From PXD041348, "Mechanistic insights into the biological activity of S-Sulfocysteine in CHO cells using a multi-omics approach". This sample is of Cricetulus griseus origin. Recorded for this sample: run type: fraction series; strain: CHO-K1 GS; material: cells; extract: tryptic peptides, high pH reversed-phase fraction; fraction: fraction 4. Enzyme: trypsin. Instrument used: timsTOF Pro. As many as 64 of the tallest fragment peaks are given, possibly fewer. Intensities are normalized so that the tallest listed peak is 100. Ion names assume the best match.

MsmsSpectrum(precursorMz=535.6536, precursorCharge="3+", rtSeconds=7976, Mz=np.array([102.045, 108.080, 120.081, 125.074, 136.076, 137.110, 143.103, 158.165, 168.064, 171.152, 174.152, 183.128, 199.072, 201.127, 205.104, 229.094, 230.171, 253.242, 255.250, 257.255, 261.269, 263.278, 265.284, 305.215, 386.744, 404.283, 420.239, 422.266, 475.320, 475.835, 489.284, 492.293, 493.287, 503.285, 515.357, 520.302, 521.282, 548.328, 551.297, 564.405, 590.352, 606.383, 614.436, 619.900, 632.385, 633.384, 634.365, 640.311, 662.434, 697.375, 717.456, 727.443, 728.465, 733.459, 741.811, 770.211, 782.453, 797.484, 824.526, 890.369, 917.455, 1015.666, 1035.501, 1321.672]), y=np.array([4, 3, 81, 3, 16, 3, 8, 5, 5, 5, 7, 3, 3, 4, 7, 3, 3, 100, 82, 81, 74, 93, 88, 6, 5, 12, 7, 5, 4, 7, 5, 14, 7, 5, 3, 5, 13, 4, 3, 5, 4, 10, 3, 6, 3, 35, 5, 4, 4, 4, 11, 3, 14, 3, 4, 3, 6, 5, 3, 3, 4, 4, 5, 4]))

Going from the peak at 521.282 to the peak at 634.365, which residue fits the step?
The interval measures 113.083 and matches leucine or isoleucine (L/I), residue mass 113.084.

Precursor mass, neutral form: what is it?
1603.939 Da. Working: subtract the proton mass 1.00728 from the m/z, then multiply by 3.

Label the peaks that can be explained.
564.405 = y2, 824.526 = y4, 420.239 = b1, 521.282 = b2, 634.365 = b3, 503.285 = b2-H2O, 493.287 = a2, 606.383 = a3, 120.081 = immonium F, 136.076 = immonium Y, 305.215 = intact tag

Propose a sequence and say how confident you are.
[TMTpro]-DTLFPYIK[TMTpro]
Probability: 0.90
Lower-ranked matches: nothing close